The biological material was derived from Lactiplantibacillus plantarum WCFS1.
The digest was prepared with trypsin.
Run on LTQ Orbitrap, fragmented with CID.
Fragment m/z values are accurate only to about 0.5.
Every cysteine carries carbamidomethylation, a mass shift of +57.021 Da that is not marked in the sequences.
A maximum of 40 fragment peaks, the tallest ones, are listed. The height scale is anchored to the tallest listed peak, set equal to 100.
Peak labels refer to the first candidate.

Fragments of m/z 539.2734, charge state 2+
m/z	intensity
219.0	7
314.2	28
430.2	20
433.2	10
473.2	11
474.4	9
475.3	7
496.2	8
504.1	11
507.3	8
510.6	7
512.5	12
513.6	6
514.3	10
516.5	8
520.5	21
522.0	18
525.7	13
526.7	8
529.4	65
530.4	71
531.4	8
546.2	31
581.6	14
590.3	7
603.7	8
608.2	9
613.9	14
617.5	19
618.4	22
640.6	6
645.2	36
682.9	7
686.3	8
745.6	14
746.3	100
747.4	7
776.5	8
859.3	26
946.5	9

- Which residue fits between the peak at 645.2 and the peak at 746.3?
  Peak-to-peak difference 101.1; matches threonine (T), residue mass 101.0.

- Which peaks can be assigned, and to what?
  546.2 = y_5 | 645.2 = y_6 | 746.3 = y_7 | 859.3 = y_8 | 430.2 = y_8^2 | 946.5 = y_9 | 219.0 = b_2 | 433.2 = b_4 | 314.2 = b_3-18 | 514.3 = b_5-18 | 530.4 = precursor-18^2 | 747.4 = y_7 isotope

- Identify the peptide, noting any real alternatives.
  MSITVNNNGK
Match confidence: high